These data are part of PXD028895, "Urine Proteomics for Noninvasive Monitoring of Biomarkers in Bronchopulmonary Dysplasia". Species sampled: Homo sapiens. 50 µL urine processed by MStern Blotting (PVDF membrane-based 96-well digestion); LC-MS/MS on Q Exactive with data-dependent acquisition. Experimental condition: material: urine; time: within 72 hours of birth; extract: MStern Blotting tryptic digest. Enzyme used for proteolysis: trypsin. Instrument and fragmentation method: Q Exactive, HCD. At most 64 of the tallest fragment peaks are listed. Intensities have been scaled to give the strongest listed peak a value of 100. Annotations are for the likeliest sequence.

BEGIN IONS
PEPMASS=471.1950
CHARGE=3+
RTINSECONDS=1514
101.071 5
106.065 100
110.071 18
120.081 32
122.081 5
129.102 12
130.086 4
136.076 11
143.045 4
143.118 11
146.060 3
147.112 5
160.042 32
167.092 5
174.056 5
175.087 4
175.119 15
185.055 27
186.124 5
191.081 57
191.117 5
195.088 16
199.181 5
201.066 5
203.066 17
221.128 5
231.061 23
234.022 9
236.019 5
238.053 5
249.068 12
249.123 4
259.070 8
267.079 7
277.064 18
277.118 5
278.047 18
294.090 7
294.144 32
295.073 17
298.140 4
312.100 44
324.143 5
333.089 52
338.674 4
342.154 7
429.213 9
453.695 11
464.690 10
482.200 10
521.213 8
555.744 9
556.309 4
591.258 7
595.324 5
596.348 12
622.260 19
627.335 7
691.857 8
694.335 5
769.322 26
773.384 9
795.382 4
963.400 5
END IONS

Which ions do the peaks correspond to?
y1 +R 175.12 | y4 +C(+57.02)GE 521.21 | y5 +T 622.26 | y6 +F 769.32 | y7^2+ +H 453.70 | y8 +G 963.40 | y8^2+ 482.20 | y9^2+ +F 555.74 | y10^2+ +A 591.26 | b2 +DD 231.06 | a2 203.07 | internal FGH 342.15 | imm(H) 110.07 | imm(F) 120.08

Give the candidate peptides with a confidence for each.
DDAFGHFTC(+57.02)GER
Match probability: 0.99
Competing matches: none in contention